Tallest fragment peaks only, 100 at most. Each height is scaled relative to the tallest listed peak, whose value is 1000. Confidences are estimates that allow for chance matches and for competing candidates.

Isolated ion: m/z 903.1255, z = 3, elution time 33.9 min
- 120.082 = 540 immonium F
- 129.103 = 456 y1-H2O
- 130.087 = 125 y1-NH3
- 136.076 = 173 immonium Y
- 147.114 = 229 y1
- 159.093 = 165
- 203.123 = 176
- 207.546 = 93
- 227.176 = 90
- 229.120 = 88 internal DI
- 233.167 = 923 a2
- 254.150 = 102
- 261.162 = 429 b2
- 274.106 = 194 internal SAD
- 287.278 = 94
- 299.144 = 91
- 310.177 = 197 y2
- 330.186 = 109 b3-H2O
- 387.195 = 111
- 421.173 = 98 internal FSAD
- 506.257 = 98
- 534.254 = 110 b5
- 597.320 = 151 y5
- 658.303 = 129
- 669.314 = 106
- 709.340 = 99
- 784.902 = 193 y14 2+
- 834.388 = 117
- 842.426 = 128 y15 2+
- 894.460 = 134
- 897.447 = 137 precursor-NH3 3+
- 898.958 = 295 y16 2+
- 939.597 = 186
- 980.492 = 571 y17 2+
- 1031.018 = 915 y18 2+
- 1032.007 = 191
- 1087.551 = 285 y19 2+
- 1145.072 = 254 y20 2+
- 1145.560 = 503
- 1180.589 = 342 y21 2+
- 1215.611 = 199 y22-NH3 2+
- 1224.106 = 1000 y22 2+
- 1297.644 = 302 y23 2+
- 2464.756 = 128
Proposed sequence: IFSADITYIDNETGRTEAISSLYK
Confidence in the match: 0.99
Modified residues: none
Calculated monoisotopic mass: 2706.3388 Da
Bonds covered: 13 of 23
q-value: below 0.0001
Protein: Phosphoribosylformylglycinamidine synthase subunit PurL (purL, A0A4P6HMW7)
Residues: 256-279
Order not shown by the fragments: N11-I19, S20-L22

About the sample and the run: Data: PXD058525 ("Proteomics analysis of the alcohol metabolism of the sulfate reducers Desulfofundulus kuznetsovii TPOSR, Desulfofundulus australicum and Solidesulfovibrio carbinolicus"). Experimental condition: material: cells; genotype: wild type; treatment: electron donor: ethanol; dose: 20 mM; medium: sulfate basal medium with cobalt and vitamin B12; time: mid-exponential phase. Peptides were produced with trypsin as the protease. Recorded with HCD fragmentation (instrument: Orbitrap Exploris 480).